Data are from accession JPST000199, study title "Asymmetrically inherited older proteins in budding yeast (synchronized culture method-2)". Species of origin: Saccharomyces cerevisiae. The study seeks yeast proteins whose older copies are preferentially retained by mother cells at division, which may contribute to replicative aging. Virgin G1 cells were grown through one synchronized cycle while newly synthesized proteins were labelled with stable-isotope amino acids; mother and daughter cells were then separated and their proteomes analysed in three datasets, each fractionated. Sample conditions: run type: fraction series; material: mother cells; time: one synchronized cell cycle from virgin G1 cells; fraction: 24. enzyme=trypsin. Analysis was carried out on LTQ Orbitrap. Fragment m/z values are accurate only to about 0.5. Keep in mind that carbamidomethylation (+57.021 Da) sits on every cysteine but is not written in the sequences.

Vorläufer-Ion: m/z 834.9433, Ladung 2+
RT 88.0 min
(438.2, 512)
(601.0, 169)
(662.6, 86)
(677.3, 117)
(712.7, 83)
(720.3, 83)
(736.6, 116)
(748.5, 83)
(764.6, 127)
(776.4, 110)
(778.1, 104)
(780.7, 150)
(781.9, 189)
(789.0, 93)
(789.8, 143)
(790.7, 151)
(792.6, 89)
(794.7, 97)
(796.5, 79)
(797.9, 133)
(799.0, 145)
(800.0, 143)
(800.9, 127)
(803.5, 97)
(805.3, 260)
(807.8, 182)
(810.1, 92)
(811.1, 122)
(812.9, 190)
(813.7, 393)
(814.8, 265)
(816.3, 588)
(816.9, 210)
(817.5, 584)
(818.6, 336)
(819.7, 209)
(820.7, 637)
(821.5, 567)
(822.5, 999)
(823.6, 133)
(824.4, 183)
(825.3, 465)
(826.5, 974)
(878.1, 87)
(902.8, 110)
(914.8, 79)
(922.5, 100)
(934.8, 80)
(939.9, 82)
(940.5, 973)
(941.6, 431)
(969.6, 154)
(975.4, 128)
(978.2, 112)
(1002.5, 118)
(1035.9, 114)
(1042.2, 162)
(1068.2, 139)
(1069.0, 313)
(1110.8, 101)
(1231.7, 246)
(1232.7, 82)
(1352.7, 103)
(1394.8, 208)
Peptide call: NCYYKPSVLNLIGK (prob. 98%)
Molecular formula: C76H121N19O21S | Theoretical neutral mass: 1667.8705 Da | Error: +0.9 ppm | Intensity explained: 22% | Backbone bonds with an ion: 6 of 13 | Protein: Tricalbin-2 (TCB2, P48231) | Position in protein: 941-954 | Organism: Saccharomyces cerevisiae | Order taken from the database: P6-L11, I12-K14
Assigned peaks:
| m/z | ion |
|---|---|
| 438.2 | b3 |
| 601.0 | b4 |
| 778.1 | y13 2+ |
| 940.5 | y9 |
| 941.6 | y9 isotope |
| 1069.0 | y10 |
| 1231.7 | y11 |
| 1232.7 | y11 isotope |
| 1352.7 | b11 |
| 1394.8 | y12 |